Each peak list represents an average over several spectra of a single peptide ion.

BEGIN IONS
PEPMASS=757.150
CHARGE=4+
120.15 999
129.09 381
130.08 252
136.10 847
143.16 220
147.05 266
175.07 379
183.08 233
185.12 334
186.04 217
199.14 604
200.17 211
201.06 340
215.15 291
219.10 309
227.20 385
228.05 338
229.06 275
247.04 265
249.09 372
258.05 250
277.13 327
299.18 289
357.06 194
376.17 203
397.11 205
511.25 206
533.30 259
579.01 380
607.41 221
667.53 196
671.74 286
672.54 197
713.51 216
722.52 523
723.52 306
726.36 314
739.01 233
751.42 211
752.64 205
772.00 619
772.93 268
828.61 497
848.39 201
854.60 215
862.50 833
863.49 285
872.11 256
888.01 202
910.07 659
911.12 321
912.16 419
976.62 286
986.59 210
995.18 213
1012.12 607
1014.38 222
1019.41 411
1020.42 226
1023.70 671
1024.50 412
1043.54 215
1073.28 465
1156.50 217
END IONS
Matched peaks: 136.10 imm(Y) | 175.07 y1 | 199.14 a2 | 227.20 b2 | 533.30 y4 | 579.01 y10^2 | 607.41 b6-NH3 or y16^3 | 671.74 y12^2 | 722.52 y13^2 | 772.00 y14^2 | 828.61 y15^2 | 848.39 y7 | 910.07 y16^2 | 995.18 y18^2 or b19-H2O^2 | 1019.41 y9 | 1020.42 y9 M+1 | 1023.70 y19^2 | 1073.28 y20^2 | 1156.50 y10
Candidates: {"IILNAVEQVGGIYLVTADHGNAEDMVKR": "high"}
Formula: C132H217N37O42S; Calculated monoisotopic mass: 3024.5703 Da; Share of listed intensity explained: 37%

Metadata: Sample from Zea mays. Peptide fragmentation: HCD. Fragment tolerance: 0.5 m/z.